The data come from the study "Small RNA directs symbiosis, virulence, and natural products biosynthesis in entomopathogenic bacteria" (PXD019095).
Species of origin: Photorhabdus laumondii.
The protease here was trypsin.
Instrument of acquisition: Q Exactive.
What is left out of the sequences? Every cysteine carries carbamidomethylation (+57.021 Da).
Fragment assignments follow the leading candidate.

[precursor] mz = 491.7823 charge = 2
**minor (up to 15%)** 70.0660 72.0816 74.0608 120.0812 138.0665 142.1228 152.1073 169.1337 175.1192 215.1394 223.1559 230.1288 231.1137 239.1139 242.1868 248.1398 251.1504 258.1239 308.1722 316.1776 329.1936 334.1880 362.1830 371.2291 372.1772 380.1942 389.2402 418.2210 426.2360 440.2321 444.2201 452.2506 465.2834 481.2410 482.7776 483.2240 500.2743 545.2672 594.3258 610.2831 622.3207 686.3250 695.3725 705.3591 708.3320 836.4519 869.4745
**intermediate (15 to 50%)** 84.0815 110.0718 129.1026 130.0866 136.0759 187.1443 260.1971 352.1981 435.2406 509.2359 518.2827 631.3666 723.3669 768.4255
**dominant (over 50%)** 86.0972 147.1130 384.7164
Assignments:
74.0608 → Imm-T
84.0815 → Imm-K-NH3
86.0972 → Imm-L/I
110.0718 → Imm-H
129.1026 → y1-H2O
130.0866 → y1-NH3
147.1130 → y1
187.1443 → a2
215.1394 → b2
223.1559 → int(HL-CO)
239.1139 → int(TH)
242.1868 → y2-H2O
251.1504 → int(HL)
260.1971 → y2
334.1880 → b3-H2O
352.1981 → b3
362.1830 → int(HLE-H2O)
371.2291 → y3-H2O
372.1772 → int(LEE)
380.1942 → int(HLE)
384.7164 → y6²⁺
389.2402 → y3
426.2360 → y7-H2O²⁺
435.2406 → y7²⁺
465.2834 → b4
481.2410 → int(THLE)
482.7776 → precursor-H2O²⁺
500.2743 → y4-H2O
509.2359 → int(HLEE)
518.2827 → y4
594.3258 → b5
631.3666 → y5
695.3725 → a6
705.3591 → b6-H2O
723.3669 → b6
768.4255 → y6
836.4519 → b7
869.4745 → y7
Match: LTHLEEIK
Estimated confidence: high
Not ruled out: none found
Mods: none; Elemental formula: C44H75N11O14; Calculated monoisotopic mass: 981.5495 Da; Precursor mass error: +0.6 ppm; Matched intensity: 82%; Backbone bonds with an ion: 7 of 7; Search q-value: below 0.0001; From protein: Glutamate dehydrogenase (GPY51_12675, A0A6L9JT33); Taxon: Photorhabdus laumondii
Likely co-fragmented peptide: QFYTDGPR/2 at m/z 492.23, with y1 175.1192, y3 329.1936, y4 444.2201, y5 545.2672, y6 708.3320